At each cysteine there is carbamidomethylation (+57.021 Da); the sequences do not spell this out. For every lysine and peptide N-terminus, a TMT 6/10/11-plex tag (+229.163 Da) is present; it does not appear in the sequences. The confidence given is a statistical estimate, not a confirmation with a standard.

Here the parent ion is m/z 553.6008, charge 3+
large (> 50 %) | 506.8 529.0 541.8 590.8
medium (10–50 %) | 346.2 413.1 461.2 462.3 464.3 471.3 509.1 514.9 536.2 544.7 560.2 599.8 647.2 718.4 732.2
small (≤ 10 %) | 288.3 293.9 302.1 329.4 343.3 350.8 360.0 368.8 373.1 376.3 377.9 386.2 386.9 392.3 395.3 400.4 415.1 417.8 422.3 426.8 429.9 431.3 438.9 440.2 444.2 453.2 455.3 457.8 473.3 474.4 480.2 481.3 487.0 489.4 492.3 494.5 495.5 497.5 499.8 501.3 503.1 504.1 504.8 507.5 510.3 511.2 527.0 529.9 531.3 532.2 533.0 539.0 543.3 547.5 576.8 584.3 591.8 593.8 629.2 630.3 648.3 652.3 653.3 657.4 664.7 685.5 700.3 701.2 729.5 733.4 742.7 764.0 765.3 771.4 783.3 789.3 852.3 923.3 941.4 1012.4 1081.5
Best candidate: TAS(ph)LTSAASVDGNR [low, 45%]; or TASLT(ph)SAASVDGNR [low, 40%]; or T(ph)ASLTSAASVDGNR [very low, 15%]
Positional isomers that this scan does not fully resolve.
Source protein: Protein NDRG2 (NDRG2, Q9UN36) | Protein positions: 330-343 | Measured neutral mass: 1657.781 Da
Peak assignments, taking the likeliest candidate:
y(3) 346.2
b(8)-98^2+ 457.8
y(4) 461.2
b(3)-98 or b(7)^2+ 471.3
b(9)-98^2+ 501.3
b(8)^2+ 506.8
y(5) 560.2
b(10)-18^2+ 590.8
b(10)^2+ 599.8
y(6) 647.2
y(6) iso1 648.3
y(7)-18 700.3
y(7)-18 iso1 701.2
y(7) 718.4
b(8) 1012.4

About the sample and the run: Sample species: Homo sapiens. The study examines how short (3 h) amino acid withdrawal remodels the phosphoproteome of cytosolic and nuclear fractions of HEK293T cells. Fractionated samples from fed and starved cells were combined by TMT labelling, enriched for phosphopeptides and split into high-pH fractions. Experimental condition: strain: HEK293T; material: cells; extract: phosphopeptide enrichment (Fe-NTA); fraction: 4. Digestion enzyme: trypsin. Peptides were fragmented with CID and the spectra were recorded on Orbitrap Fusion Lumos. Low-resolution MS/MS; allow 0.5 m/z on fragment masses.